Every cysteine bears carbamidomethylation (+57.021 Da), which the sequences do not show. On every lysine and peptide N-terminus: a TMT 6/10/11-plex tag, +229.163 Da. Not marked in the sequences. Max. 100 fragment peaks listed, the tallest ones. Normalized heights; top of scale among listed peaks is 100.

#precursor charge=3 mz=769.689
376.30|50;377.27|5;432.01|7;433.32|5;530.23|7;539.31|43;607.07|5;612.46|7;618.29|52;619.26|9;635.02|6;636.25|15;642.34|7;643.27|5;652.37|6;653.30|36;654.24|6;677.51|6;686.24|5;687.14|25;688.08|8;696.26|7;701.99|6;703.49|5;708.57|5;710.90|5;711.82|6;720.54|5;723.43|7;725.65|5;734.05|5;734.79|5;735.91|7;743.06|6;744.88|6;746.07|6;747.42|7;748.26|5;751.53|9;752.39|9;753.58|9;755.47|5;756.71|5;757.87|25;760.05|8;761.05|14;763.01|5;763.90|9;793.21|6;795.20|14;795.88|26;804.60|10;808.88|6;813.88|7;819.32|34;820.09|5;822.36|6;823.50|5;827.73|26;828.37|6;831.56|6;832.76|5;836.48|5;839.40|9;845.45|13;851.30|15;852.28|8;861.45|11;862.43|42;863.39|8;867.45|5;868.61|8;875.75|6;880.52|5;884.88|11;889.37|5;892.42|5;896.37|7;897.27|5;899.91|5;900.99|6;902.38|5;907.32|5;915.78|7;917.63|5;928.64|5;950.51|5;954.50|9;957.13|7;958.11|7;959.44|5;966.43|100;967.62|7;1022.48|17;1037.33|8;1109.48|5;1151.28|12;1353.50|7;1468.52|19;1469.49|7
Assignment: SDWPFCSDEDWNYK
How sure: 99%
Modifications: only the fixed ones | Elemental formula: C99[13C]8H145N21[15N]2O32S | Explained intensity: 50% | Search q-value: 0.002 | Source protein: Fibrinogen alpha chain (FGA, P02671) | Residues: 50-63 | Protein's organism: Homo sapiens | Peptide ends: one end was not made by the enzyme | Residues the ladder does not order: S1-W3, P4-F5, D8-E9
Fragment ions: b13 2+ at 966.43 | b3 at 618.29 | y1 at 376.30 | y2 at 539.31 | b5 at 862.43 | y3 at 653.30 | b11-H2O 2+ at 819.32 | b11 2+ at 827.73 | b10 at 1468.52 | b6 at 1022.48 | y3-NH3 at 636.25 | y11 2+ at 845.45 | b12 2+ at 884.88 | b3 isotope at 619.26 | y4 at 839.40 | y5 at 954.50 | precursor-H2O 3+ at 763.90 | b5 isotope at 863.39 | b10 isotope at 1469.49 | y9 2+ at 723.43 | b9 at 1353.50 | y3 isotope at 654.24 | b10 2+ at 734.79 | y1 isotope at 377.27 | b7 at 1109.48

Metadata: Origin (species): Homo sapiens. The protein sample was treated with trypsin for digestion. Run on Orbitrap Fusion, fragmented with CID. The fragment scans are low resolution (about ±0.5 m/z).